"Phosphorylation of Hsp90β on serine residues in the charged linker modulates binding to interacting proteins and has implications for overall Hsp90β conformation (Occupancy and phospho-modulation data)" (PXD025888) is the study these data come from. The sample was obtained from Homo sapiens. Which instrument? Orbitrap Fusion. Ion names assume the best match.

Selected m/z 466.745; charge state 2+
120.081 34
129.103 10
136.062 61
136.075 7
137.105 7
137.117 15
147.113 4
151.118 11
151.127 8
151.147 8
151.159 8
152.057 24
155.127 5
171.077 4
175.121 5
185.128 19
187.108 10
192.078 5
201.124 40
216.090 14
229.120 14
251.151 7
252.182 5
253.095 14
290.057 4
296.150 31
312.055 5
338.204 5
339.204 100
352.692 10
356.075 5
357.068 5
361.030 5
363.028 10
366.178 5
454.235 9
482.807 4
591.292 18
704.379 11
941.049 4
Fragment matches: 185.128 -> y1 +R(+10); 339.204 -> y3 +PG; 454.235 -> y4 +D; 591.292 -> y5 +H; 296.150 -> y5²⁺; 704.379 -> y6 +I; 352.692 -> y6²⁺; 229.120 -> b2 +DI; 201.124 -> a2; 251.151 -> int IH; 253.095 -> int HD; 366.178 -> int IHD
Proposed peptide: DIIHDPGR(+10) (prob. 0.99)
Calculated mass: 931.4751 Da
Matched intensity: 49%
Cleavages seen: 5 of 7
Protein match: Large ribosomal subunit protein uL2 (RPL8, P62917)
Position in protein: 47-54
Observed mass: 931.475 Da
Residues the ladder does not order: D1-I2, P6-G7